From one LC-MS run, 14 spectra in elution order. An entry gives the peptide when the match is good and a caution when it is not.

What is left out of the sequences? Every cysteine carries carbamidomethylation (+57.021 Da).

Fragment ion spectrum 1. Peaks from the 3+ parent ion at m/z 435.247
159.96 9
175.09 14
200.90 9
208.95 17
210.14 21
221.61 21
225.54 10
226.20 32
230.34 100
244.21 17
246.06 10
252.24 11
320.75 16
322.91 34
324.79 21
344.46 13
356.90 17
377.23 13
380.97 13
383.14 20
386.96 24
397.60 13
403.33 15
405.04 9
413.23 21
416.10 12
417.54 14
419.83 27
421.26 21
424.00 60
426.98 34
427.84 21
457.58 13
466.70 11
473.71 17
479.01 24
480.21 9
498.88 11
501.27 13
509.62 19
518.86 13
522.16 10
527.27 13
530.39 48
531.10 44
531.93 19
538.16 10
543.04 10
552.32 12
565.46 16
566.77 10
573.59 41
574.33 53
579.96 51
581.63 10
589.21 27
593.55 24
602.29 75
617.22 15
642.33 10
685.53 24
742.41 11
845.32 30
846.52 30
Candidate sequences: no reliable match

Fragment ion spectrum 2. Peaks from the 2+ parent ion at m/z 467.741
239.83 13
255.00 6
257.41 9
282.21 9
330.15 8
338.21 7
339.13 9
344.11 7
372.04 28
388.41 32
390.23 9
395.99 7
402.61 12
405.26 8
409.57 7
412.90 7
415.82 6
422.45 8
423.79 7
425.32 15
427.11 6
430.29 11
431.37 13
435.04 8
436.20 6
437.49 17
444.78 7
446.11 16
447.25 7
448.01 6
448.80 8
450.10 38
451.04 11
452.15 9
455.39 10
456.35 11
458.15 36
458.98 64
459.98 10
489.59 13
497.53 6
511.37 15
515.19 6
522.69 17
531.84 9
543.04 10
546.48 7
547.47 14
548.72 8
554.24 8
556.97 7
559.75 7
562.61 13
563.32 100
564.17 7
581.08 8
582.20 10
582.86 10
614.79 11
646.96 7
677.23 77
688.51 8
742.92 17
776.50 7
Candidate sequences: {"GTVNPQYR": 0.50, "anything else": 0.50}
What each peak is:
239.83 13 unassigned
255.00 6 unassigned
257.41 9 unassigned
282.21 9 y4^2
330.15 8 unassigned
338.21 7 y2
339.13 9 y5^2
344.11 7 a4
372.04 28 b4
388.41 32 y6^2
390.23 9 unassigned
395.99 7 unassigned
402.61 12 unassigned
405.26 8 unassigned
409.57 7 unassigned
412.90 7 unassigned
415.82 6 unassigned
422.45 8 unassigned
423.79 7 unassigned
425.32 15 unassigned
427.11 6 unassigned
430.29 11 unassigned
431.37 13 unassigned
435.04 8 unassigned
436.20 6 unassigned
437.49 17 unassigned
444.78 7 unassigned
446.11 16 unassigned
447.25 7 unassigned
448.01 6 unassigned
448.80 8 unassigned
450.10 38 unassigned
451.04 11 unassigned
452.15 9 unassigned
455.39 10 unassigned
456.35 11 unassigned
458.15 36 unassigned
458.98 64 p-H2O^2
459.98 10 unassigned
489.59 13 unassigned
497.53 6 unassigned
511.37 15 unassigned
515.19 6 unassigned
522.69 17 unassigned
531.84 9 unassigned
543.04 10 unassigned
546.48 7 unassigned
547.47 14 unassigned
548.72 8 unassigned
554.24 8 unassigned
556.97 7 unassigned
559.75 7 unassigned
562.61 13 unassigned
563.32 100 y4
564.17 7 y4 isotope
581.08 8 unassigned
582.20 10 unassigned
582.86 10 unassigned
614.79 11 unassigned
646.96 7 unassigned
677.23 77 y5
688.51 8 unassigned
742.92 17 unassigned
776.50 7 unassigned

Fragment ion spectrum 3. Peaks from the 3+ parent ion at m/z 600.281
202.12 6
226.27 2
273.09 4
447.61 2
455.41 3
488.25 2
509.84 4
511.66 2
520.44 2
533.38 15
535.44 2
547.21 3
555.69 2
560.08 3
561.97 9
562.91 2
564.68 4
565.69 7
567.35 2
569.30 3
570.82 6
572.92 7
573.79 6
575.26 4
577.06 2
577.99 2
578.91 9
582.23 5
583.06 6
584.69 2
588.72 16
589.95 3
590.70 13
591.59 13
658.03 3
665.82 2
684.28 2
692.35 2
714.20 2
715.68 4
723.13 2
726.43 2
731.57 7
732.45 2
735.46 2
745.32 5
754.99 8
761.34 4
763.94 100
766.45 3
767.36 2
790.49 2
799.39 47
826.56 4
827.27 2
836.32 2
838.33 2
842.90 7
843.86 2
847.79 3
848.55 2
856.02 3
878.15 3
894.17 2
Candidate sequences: {"NSAPDVEKM[Oxidation]RSEYEK": 0.90}
Chemical formula: C74H119N21O29S; Source protein: Aminotransferase (C8U37_11723, A0A2T5IF34)
What each peak is:
202.12 6 b2
226.27 2 unassigned
273.09 4 b3
447.61 2 unassigned
455.41 3 unassigned
488.25 2 unassigned
509.84 4 unassigned
511.66 2 unassigned
520.44 2 unassigned
533.38 15 y13^3
535.44 2 unassigned
547.21 3 unassigned
555.69 2 unassigned
560.08 3 unassigned
561.97 9 unassigned
562.91 2 unassigned
564.68 4 unassigned
565.69 7 unassigned
567.35 2 unassigned
569.30 3 unassigned
570.82 6 unassigned
572.92 7 b10^2
573.79 6 unassigned
575.26 4 unassigned
577.06 2 unassigned
577.99 2 unassigned
578.91 9 unassigned
582.23 5 unassigned
583.06 6 unassigned
584.69 2 unassigned
588.72 16 unassigned
589.95 3 unassigned
590.70 13 unassigned
591.59 13 unassigned
658.03 3 y10^2
665.82 2 unassigned
684.28 2 unassigned
692.35 2 unassigned
714.20 2 unassigned
715.68 4 unassigned
723.13 2 unassigned
726.43 2 unassigned
731.57 7 unassigned
732.45 2 unassigned
735.46 2 unassigned
745.32 5 unassigned
754.99 8 unassigned
761.34 4 unassigned
763.94 100 y12^2
766.45 3 unassigned
767.36 2 unassigned
790.49 2 unassigned
799.39 47 y13^2
826.56 4 unassigned
827.27 2 unassigned
836.32 2 unassigned
838.33 2 unassigned
842.90 7 y14^2
843.86 2 unassigned
847.79 3 unassigned
848.55 2 unassigned
856.02 3 unassigned
878.15 3 unassigned
894.17 2 unassigned

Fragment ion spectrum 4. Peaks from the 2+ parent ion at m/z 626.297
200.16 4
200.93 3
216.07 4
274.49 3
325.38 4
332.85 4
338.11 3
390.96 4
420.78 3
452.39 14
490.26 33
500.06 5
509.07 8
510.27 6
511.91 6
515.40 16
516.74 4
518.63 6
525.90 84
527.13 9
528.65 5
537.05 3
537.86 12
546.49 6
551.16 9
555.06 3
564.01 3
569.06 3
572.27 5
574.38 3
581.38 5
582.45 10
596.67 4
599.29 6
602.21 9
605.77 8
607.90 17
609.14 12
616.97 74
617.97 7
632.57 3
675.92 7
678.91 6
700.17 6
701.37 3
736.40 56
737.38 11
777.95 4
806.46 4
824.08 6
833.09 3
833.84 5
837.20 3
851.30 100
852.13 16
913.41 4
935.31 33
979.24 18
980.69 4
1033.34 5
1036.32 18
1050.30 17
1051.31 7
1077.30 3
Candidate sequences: {"NTTPDSITM[Oxidation]QK": 0.80, "anything else": 0.20}
What each peak is:
200.16 4 unassigned
200.93 3 unassigned
216.07 4 b2
274.49 3 unassigned
325.38 4 unassigned
332.85 4 unassigned
338.11 3 unassigned
390.96 4 unassigned
420.78 3 unassigned
452.39 14 unassigned
490.26 33 unassigned
500.06 5 unassigned
509.07 8 unassigned
510.27 6 unassigned
511.91 6 unassigned
515.40 16 unassigned
516.74 4 unassigned
518.63 6 unassigned
525.90 84 unassigned
527.13 9 unassigned
528.65 5 unassigned
537.05 3 unassigned
537.86 12 unassigned
546.49 6 unassigned
551.16 9 unassigned
555.06 3 unassigned
564.01 3 unassigned
569.06 3 unassigned
572.27 5 unassigned
574.38 3 unassigned
581.38 5 unassigned
582.45 10 unassigned
596.67 4 unassigned
599.29 6 b6-NH3
602.21 9 unassigned
605.77 8 unassigned
607.90 17 unassigned
609.14 12 unassigned
616.97 74 p-H2O^2
617.97 7 unassigned
632.57 3 unassigned
675.92 7 unassigned
678.91 6 unassigned
700.17 6 unassigned
701.37 3 unassigned
736.40 56 unassigned
737.38 11 unassigned
777.95 4 unassigned
806.46 4 unassigned
824.08 6 unassigned
833.09 3 unassigned
833.84 5 unassigned
837.20 3 unassigned
851.30 100 unassigned
852.13 16 unassigned
913.41 4 unassigned
935.31 33 y8
979.24 18 unassigned
980.69 4 unassigned
1033.34 5 unassigned
1036.32 18 y9
1050.30 17 unassigned
1051.31 7 unassigned
1077.30 3 unassigned

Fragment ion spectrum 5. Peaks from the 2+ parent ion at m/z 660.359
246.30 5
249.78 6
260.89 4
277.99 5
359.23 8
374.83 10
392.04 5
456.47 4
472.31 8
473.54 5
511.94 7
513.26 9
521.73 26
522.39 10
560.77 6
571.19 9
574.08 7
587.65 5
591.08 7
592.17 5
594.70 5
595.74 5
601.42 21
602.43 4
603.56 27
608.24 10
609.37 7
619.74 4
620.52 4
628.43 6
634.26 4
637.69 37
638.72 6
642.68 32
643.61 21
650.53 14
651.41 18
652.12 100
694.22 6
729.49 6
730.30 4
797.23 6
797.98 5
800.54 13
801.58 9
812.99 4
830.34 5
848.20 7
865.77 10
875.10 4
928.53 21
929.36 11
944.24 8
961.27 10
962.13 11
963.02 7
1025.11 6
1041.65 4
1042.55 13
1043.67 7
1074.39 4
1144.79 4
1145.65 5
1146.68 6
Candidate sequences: {"NYNQAKEIIAR": 0.99}
Chemical formula: C57H94N18O18; Source protein: NADPH-dependent 2,4-dienoyl-CoA reductase/sulfur reductase-like enzyme (C8U37_10186, A0A2T5IR02)
What each peak is:
246.30 5 unassigned
249.78 6 unassigned
260.89 4 unassigned
277.99 5 b2
359.23 8 y3
374.83 10 unassigned
392.04 5 unassigned
456.47 4 unassigned
472.31 8 y4
473.54 5 unassigned
511.94 7 unassigned
513.26 9 unassigned
521.73 26 y9^2
522.39 10 unassigned
560.77 6 unassigned
571.19 9 unassigned
574.08 7 unassigned
587.65 5 unassigned
591.08 7 unassigned
592.17 5 unassigned
594.70 5 unassigned
595.74 5 unassigned
601.42 21 y5
602.43 4 y5 isotope
603.56 27 y10^2
608.24 10 unassigned
609.37 7 unassigned
619.74 4 unassigned
620.52 4 unassigned
628.43 6 unassigned
634.26 4 unassigned
637.69 37 unassigned
638.72 6 unassigned
642.68 32 unassigned
643.61 21 unassigned
650.53 14 unassigned
651.41 18 p-H2O^2
652.12 100 unassigned
694.22 6 unassigned
729.49 6 y6
730.30 4 unassigned
797.23 6 unassigned
797.98 5 unassigned
800.54 13 y7
801.58 9 unassigned
812.99 4 unassigned
830.34 5 b7-H2O
848.20 7 unassigned
865.77 10 unassigned
875.10 4 unassigned
928.53 21 y8
929.36 11 y8 isotope
944.24 8 unassigned
961.27 10 unassigned
962.13 11 unassigned
963.02 7 unassigned
1025.11 6 unassigned
1041.65 4 unassigned
1042.55 13 y9
1043.67 7 y9 isotope
1074.39 4 unassigned
1144.79 4 unassigned
1145.65 5 b10
1146.68 6 unassigned

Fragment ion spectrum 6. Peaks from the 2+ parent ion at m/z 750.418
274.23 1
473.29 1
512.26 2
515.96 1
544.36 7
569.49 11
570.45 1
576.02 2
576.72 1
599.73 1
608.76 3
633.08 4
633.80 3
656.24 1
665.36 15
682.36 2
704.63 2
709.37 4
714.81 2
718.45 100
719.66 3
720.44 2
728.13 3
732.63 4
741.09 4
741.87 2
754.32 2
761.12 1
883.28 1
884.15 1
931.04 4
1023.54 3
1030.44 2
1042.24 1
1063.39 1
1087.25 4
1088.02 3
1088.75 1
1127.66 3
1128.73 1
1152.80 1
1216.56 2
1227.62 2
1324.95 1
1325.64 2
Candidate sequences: {"AVLEGM[Oxidation]EGKPVVVR": 0.99}
Chemical formula: C65H114N18O20S; Source protein: Phosphoenolpyruvate-protein phosphotransferase (C8U37_10192, A0A2T5IR09)
What each peak is:
274.23 1 unassigned
473.29 1 unassigned
512.26 2 unassigned
515.96 1 unassigned
544.36 7 y10^2
569.49 11 y5
570.45 1 y5 isotope
576.02 2 unassigned
576.72 1 unassigned
599.73 1 unassigned
608.76 3 y11^2
633.08 4 unassigned
633.80 3 unassigned
656.24 1 unassigned
665.36 15 y12^2
682.36 2 unassigned
704.63 2 unassigned
709.37 4 unassigned
714.81 2 unassigned
718.45 100 unassigned
719.66 3 unassigned
720.44 2 unassigned
728.13 3 b7-H2O
732.63 4 unassigned
741.09 4 unassigned
741.87 2 unassigned
754.32 2 unassigned
761.12 1 unassigned
883.28 1 unassigned
884.15 1 unassigned
931.04 4 unassigned
1023.54 3 unassigned
1030.44 2 unassigned
1042.24 1 unassigned
1063.39 1 unassigned
1087.25 4 unassigned
1088.02 3 unassigned
1088.75 1 unassigned
1127.66 3 b11
1128.73 1 b11 isotope
1152.80 1 unassigned
1216.56 2 y11
1227.62 2 unassigned
1324.95 1 unassigned
1325.64 2 unassigned

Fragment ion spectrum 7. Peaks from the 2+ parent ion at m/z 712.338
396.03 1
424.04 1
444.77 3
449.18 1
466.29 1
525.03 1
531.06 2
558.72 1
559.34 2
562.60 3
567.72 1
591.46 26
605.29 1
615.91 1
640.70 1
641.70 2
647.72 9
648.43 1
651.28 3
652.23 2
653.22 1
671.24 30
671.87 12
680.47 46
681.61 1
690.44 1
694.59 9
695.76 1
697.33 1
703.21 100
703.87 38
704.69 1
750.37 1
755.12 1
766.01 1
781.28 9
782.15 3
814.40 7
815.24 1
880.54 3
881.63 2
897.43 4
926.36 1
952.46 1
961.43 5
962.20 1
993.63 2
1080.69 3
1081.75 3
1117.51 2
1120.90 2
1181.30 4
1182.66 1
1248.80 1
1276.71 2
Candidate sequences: {"EIGYM[Oxidation]YGQYKR": 0.99}
Chemical formula: C64H94N16O19S; Source protein: Glutamate dehydrogenase (C8U37_101216, A0A2T5IRC4)
What each peak is:
396.03 1 unassigned
424.04 1 unassigned
444.77 3 unassigned
449.18 1 unassigned
466.29 1 unassigned
525.03 1 unassigned
531.06 2 unassigned
558.72 1 unassigned
559.34 2 unassigned
562.60 3 y8^2
567.72 1 unassigned
591.46 26 y9^2
605.29 1 unassigned
615.91 1 unassigned
640.70 1 unassigned
641.70 2 unassigned
647.72 9 y10^2
648.43 1 unassigned
651.28 3 y5
652.23 2 y5 isotope
653.22 1 unassigned
671.24 30 unassigned
671.87 12 unassigned
680.47 46 unassigned
681.61 1 unassigned
690.44 1 unassigned
694.59 9 unassigned
695.76 1 unassigned
697.33 1 unassigned
703.21 100 p-H2O^2
703.87 38 unassigned
704.69 1 unassigned
750.37 1 unassigned
755.12 1 unassigned
766.01 1 unassigned
781.28 9 unassigned
782.15 3 unassigned
814.40 7 y6
815.24 1 y6 isotope
880.54 3 unassigned
881.63 2 unassigned
897.43 4 unassigned
926.36 1 unassigned
952.46 1 unassigned
961.43 5 y7
962.20 1 unassigned
993.63 2 unassigned
1080.69 3 unassigned
1081.75 3 unassigned
1117.51 2 unassigned
1120.90 2 unassigned
1181.30 4 y9
1182.66 1 unassigned
1248.80 1 unassigned
1276.71 2 unassigned

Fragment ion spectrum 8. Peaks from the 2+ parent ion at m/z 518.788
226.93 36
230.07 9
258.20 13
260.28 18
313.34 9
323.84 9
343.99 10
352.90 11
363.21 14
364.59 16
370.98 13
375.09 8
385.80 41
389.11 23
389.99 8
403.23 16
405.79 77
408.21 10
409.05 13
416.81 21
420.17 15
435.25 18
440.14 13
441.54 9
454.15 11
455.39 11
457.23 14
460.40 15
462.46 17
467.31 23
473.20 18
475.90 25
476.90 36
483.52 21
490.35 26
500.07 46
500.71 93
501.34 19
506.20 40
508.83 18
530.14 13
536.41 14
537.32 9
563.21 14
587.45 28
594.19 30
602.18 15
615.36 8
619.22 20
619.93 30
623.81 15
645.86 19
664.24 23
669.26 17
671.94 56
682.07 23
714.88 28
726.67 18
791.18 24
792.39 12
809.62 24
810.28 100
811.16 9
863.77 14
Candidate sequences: no confident match

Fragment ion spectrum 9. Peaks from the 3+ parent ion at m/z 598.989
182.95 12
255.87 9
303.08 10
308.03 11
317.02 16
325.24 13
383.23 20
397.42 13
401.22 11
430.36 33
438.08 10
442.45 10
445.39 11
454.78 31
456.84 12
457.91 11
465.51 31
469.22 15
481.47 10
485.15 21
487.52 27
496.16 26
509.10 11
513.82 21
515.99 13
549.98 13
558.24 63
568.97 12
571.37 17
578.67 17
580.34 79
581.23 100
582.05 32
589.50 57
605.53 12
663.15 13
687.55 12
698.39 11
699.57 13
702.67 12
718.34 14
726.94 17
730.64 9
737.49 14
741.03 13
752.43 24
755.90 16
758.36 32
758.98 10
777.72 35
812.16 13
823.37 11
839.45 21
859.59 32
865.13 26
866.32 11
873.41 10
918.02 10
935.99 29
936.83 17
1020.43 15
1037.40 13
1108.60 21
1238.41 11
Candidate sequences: {"FLRDGFEATAEKLAAR": 0.99}
Chemical formula: C80H127N23O24; Source protein: Serine--tRNA ligase (serS, A0A2T5IIC9)
What each peak is:
182.95 12 unassigned
255.87 9 unassigned
303.08 10 unassigned
308.03 11 unassigned
317.02 16 unassigned
325.24 13 unassigned
383.23 20 unassigned
397.42 13 unassigned
401.22 11 unassigned
430.36 33 y4
438.08 10 unassigned
442.45 10 unassigned
445.39 11 unassigned
454.78 31 unassigned
456.84 12 unassigned
457.91 11 unassigned
465.51 31 y9^2
469.22 15 b8^2
481.47 10 unassigned
485.15 21 unassigned
487.52 27 unassigned
496.16 26 unassigned
509.10 11 unassigned
513.82 21 unassigned
515.99 13 unassigned
549.98 13 unassigned
558.24 63 y5
568.97 12 unassigned
571.37 17 b5-H2O
578.67 17 unassigned
580.34 79 unassigned
581.23 100 unassigned
582.05 32 unassigned
589.50 57 b5
605.53 12 unassigned
663.15 13 unassigned
687.55 12 y6
698.39 11 unassigned
699.57 13 unassigned
702.67 12 unassigned
718.34 14 b6-H2O
726.94 17 unassigned
730.64 9 unassigned
737.49 14 unassigned
741.03 13 unassigned
752.43 24 unassigned
755.90 16 unassigned
758.36 32 y7
758.98 10 unassigned
777.72 35 unassigned
812.16 13 unassigned
823.37 11 unassigned
839.45 21 unassigned
859.59 32 y8
865.13 26 unassigned
866.32 11 unassigned
873.41 10 unassigned
918.02 10 unassigned
935.99 29 unassigned
936.83 17 unassigned
1020.43 15 unassigned
1037.40 13 b9
1108.60 21 b10
1238.41 11 unassigned

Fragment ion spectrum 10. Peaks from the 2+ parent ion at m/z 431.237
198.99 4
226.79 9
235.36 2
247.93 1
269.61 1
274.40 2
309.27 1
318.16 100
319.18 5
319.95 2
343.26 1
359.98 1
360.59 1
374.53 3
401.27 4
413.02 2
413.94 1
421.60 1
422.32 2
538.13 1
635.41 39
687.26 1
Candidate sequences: none found

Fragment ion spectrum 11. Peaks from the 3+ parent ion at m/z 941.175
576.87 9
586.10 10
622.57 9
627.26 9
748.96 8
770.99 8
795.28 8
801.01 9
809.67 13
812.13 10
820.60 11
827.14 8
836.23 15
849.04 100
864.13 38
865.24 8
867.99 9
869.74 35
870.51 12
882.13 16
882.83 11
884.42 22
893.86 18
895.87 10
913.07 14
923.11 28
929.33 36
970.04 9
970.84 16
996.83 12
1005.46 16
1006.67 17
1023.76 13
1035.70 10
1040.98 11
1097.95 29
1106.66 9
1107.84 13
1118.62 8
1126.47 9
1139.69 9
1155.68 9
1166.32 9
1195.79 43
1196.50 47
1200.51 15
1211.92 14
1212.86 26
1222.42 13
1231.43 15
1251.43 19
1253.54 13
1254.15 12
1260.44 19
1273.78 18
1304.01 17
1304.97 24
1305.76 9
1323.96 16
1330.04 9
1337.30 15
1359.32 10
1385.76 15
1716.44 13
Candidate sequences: {"VLSVLDNAELAPSQPKDSELEIIQGR": 0.90}
Chemical formula: C122H205N33O43; Source protein: ATP-binding cassette subfamily B protein (C8U37_10918, A0A2T5IK98)
What each peak is:
576.87 9 unassigned
586.10 10 unassigned
622.57 9 unassigned
627.26 9 b6
748.96 8 unassigned
770.99 8 y21^3
795.28 8 b8-NH3
801.01 9 unassigned
809.67 13 unassigned
812.13 10 unassigned
820.60 11 unassigned
827.14 8 unassigned
836.23 15 unassigned
849.04 100 y15^2
864.13 38 unassigned
865.24 8 unassigned
867.99 9 unassigned
869.74 35 unassigned
870.51 12 unassigned
882.13 16 unassigned
882.83 11 unassigned
884.42 22 y16^2
893.86 18 unassigned
895.87 10 unassigned
913.07 14 unassigned
923.11 28 unassigned
929.33 36 unassigned
970.04 9 unassigned
970.84 16 unassigned
996.83 12 unassigned
1005.46 16 y18^2
1006.67 17 unassigned
1023.76 13 unassigned
1035.70 10 unassigned
1040.98 11 y19^2
1097.95 29 y20^2
1106.66 9 unassigned
1107.84 13 unassigned
1118.62 8 b21^2
1126.47 9 unassigned
1139.69 9 unassigned
1155.68 9 y21^2
1166.32 9 b22-H2O^2
1195.79 43 unassigned
1196.50 47 unassigned
1200.51 15 unassigned
1211.92 14 unassigned
1212.86 26 unassigned
1222.42 13 unassigned
1231.43 15 unassigned
1251.43 19 unassigned
1253.54 13 unassigned
1254.15 12 unassigned
1260.44 19 unassigned
1273.78 18 unassigned
1304.01 17 unassigned
1304.97 24 unassigned
1305.76 9 unassigned
1323.96 16 unassigned
1330.04 9 unassigned
1337.30 15 unassigned
1359.32 10 unassigned
1385.76 15 unassigned
1716.44 13 unassigned

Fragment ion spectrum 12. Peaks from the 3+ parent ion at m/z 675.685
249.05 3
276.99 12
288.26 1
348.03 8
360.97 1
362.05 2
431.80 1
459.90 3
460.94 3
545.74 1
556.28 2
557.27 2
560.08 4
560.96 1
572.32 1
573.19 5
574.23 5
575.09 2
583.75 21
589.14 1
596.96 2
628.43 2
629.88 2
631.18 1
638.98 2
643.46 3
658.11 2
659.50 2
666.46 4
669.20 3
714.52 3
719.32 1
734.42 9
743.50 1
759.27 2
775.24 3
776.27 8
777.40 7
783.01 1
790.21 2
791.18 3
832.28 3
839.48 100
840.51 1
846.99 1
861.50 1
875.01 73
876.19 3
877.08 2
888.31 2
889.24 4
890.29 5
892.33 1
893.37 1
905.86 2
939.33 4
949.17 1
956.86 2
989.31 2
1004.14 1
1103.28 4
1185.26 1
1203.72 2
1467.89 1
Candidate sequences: {"FEAPLPDFYSEKLAELR": 0.90}
Chemical formula: C95H141N21O28; Source protein: Pseudouridine synthase (C8U37_10890, A0A2T5IL43)
What each peak is:
249.05 3 a2
276.99 12 b2
288.26 1 unassigned
348.03 8 b3
360.97 1 unassigned
362.05 2 unassigned
431.80 1 unassigned
459.90 3 unassigned
460.94 3 unassigned
545.74 1 unassigned
556.28 2 unassigned
557.27 2 unassigned
560.08 4 y14^3
560.96 1 unassigned
572.32 1 unassigned
573.19 5 unassigned
574.23 5 unassigned
575.09 2 unassigned
583.75 21 y15^3
589.14 1 unassigned
596.96 2 unassigned
628.43 2 unassigned
629.88 2 unassigned
631.18 1 unassigned
638.98 2 unassigned
643.46 3 unassigned
658.11 2 unassigned
659.50 2 unassigned
666.46 4 unassigned
669.20 3 unassigned
714.52 3 unassigned
719.32 1 unassigned
734.42 9 y12^2
743.50 1 unassigned
759.27 2 unassigned
775.24 3 unassigned
776.27 8 unassigned
777.40 7 unassigned
783.01 1 unassigned
790.21 2 unassigned
791.18 3 y13^2
832.28 3 unassigned
839.48 100 y14^2
840.51 1 unassigned
846.99 1 unassigned
861.50 1 unassigned
875.01 73 y15^2
876.19 3 unassigned
877.08 2 unassigned
888.31 2 unassigned
889.24 4 unassigned
890.29 5 unassigned
892.33 1 unassigned
893.37 1 unassigned
905.86 2 unassigned
939.33 4 y16^2
949.17 1 unassigned
956.86 2 unassigned
989.31 2 unassigned
1004.14 1 unassigned
1103.28 4 unassigned
1185.26 1 unassigned
1203.72 2 unassigned
1467.89 1 unassigned

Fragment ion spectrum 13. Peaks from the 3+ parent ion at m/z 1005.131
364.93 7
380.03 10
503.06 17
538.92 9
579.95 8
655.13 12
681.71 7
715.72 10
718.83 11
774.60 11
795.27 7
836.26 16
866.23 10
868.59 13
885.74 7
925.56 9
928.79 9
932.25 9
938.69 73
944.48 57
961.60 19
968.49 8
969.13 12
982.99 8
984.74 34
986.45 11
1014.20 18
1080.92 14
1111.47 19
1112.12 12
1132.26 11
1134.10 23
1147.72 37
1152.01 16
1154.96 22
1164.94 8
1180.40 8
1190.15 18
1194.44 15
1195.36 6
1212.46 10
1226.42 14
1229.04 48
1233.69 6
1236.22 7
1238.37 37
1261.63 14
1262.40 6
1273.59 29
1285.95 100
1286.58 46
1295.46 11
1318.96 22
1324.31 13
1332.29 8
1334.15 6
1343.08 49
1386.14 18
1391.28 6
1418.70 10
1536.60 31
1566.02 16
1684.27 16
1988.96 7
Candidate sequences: {"EIEVM[Oxidation]SYIQQVTEWEREQYLNM[Oxidation]Y": 0.90}
Chemical formula: C133H197N31O45S2; Source protein: Glutamine synthetase (C8U37_111101, A0A2T5IJL2)
What each peak is:
364.93 7 unassigned
380.03 10 unassigned
503.06 17 unassigned
538.92 9 unassigned
579.95 8 unassigned
655.13 12 unassigned
681.71 7 unassigned
715.72 10 unassigned
718.83 11 unassigned
774.60 11 unassigned
795.27 7 unassigned
836.26 16 unassigned
866.23 10 unassigned
868.59 13 unassigned
885.74 7 unassigned
925.56 9 unassigned
928.79 9 unassigned
932.25 9 unassigned
938.69 73 unassigned
944.48 57 unassigned
961.60 19 unassigned
968.49 8 unassigned
969.13 12 unassigned
982.99 8 unassigned
984.74 34 unassigned
986.45 11 unassigned
1014.20 18 unassigned
1080.92 14 unassigned
1111.47 19 unassigned
1112.12 12 unassigned
1132.26 11 unassigned
1134.10 23 unassigned
1147.72 37 b18^2
1152.01 16 unassigned
1154.96 22 y17^2
1164.94 8 unassigned
1180.40 8 unassigned
1190.15 18 unassigned
1194.44 15 unassigned
1195.36 6 unassigned
1212.46 10 unassigned
1226.42 14 unassigned
1229.04 48 unassigned
1233.69 6 unassigned
1236.22 7 unassigned
1238.37 37 unassigned
1261.63 14 y9
1262.40 6 unassigned
1273.59 29 unassigned
1285.95 100 b20^2
1286.58 46 unassigned
1295.46 11 unassigned
1318.96 22 unassigned
1324.31 13 unassigned
1332.29 8 unassigned
1334.15 6 b21-H2O^2
1343.08 49 b21^2
1386.14 18 y21^2
1391.28 6 unassigned
1418.70 10 unassigned
1536.60 31 unassigned
1566.02 16 unassigned
1684.27 16 unassigned
1988.96 7 unassigned

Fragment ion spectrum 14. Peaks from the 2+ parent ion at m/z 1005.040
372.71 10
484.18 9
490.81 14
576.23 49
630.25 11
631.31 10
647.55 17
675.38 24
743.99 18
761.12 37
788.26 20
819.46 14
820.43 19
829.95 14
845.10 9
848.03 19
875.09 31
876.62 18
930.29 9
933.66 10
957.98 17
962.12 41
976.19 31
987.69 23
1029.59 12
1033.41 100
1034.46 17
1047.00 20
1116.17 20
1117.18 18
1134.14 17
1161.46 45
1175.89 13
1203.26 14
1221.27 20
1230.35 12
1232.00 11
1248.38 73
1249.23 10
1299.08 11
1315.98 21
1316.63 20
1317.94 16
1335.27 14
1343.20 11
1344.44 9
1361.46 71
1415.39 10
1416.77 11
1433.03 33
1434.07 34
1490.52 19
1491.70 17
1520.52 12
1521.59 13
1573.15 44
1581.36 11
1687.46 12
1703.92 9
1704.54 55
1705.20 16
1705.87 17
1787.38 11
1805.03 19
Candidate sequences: {"NGSFLELSQASSIVSALTGK": 0.99}
Chemical formula: C87H145N23O31; Source protein: HD domain-containing protein (C8U37_11728, A0A2T5IF15)
What each peak is:
372.71 10 unassigned
484.18 9 unassigned
490.81 14 unassigned
576.23 49 y6
630.25 11 unassigned
631.31 10 unassigned
647.55 17 unassigned
675.38 24 unassigned
743.99 18 b7-NH3
761.12 37 b7
788.26 20 y8
819.46 14 unassigned
820.43 19 unassigned
829.95 14 b8-H2O
845.10 9 unassigned
848.03 19 b8
875.09 31 y9
876.62 18 unassigned
930.29 9 unassigned
933.66 10 unassigned
957.98 17 unassigned
962.12 41 y10
976.19 31 b9
987.69 23 unassigned
1029.59 12 unassigned
1033.41 100 y11
1034.46 17 y11 isotope
1047.00 20 unassigned
1116.17 20 b11-H2O
1117.18 18 unassigned
1134.14 17 b11
1161.46 45 y12
1175.89 13 unassigned
1203.26 14 b12-H2O
1221.27 20 b12
1230.35 12 y13-H2O
1232.00 11 unassigned
1248.38 73 y13
1249.23 10 y13 isotope
1299.08 11 unassigned
1315.98 21 unassigned
1316.63 20 unassigned
1317.94 16 unassigned
1335.27 14 unassigned
1343.20 11 unassigned
1344.44 9 unassigned
1361.46 71 y14
1415.39 10 b14-H2O
1416.77 11 unassigned
1433.03 33 unassigned
1434.07 34 unassigned
1490.52 19 y15
1491.70 17 y15 isotope
1520.52 12 b15
1521.59 13 b15 isotope
1573.15 44 unassigned
1581.36 11 unassigned
1687.46 12 b17-NH3
1703.92 9 unassigned
1704.54 55 b17
1705.20 16 unassigned
1705.87 17 unassigned
1787.38 11 unassigned
1805.03 19 unassigned

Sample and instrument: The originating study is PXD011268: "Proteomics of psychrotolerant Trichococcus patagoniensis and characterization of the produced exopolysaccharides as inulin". Species: Trichococcus patagoniensis. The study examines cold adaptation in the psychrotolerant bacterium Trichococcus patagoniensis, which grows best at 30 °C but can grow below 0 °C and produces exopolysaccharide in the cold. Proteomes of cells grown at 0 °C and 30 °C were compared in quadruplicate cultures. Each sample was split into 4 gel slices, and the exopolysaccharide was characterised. Conditions of this sample: strain: DSM 18806T; material: cells; treatment: growth at 30 °C; extract: French press lysate, in-gel tryptic digest; fraction: gel slice b. Cleaved with trypsin. Setup: LTQ Orbitrap, CID. Expect fragment mass errors of up to 0.5 m/z.